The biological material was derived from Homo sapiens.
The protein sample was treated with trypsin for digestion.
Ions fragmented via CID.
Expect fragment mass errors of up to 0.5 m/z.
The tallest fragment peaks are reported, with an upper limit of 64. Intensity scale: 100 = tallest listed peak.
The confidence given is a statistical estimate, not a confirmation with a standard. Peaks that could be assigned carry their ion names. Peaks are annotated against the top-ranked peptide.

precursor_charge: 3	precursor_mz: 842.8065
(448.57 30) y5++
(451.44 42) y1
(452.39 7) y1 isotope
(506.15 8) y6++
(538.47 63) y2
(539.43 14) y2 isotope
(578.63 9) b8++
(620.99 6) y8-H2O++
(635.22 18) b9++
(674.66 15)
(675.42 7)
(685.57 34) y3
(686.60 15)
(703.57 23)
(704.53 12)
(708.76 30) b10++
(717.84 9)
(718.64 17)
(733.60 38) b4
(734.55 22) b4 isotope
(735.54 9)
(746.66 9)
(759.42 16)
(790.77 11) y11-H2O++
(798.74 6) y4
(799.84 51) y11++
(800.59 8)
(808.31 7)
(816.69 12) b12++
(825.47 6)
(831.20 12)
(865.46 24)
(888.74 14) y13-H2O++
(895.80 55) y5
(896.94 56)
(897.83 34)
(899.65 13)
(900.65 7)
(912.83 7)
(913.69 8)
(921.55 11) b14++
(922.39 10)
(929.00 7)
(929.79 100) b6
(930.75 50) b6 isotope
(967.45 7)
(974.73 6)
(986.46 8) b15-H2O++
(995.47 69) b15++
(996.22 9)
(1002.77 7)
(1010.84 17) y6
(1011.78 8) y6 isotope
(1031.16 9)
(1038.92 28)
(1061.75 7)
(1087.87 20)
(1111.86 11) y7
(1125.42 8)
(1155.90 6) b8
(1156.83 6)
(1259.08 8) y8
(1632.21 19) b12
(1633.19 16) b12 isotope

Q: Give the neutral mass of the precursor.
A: It is 2525.398 Da, since (m/z − 1.00728) × 3 gives that value.

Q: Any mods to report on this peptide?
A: Yes, it is modified: a TMTpro tag on the N-terminus and a TMTpro tag on K17.

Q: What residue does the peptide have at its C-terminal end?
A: Lysine, written K.

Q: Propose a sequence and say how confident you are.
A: (tmtpro)-EEGLPVPELFTDPLFSK(tmtpro)
Estimated probability: 99%

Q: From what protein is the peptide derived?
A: Peroxisomal carnitine O-octanoyltransferase (CROT, Q9UKG9), residues 516 to 532.

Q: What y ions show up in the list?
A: y1, y2, y3, y4, y5, y6, y7, y8 and y11.

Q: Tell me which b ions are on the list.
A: b4, b6, b8, b9, b10, b12, b14 and b15.

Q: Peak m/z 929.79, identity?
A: Peak at m/z 929.79, assigned b6: the first 6 residues (EEGLPV), charge 1+.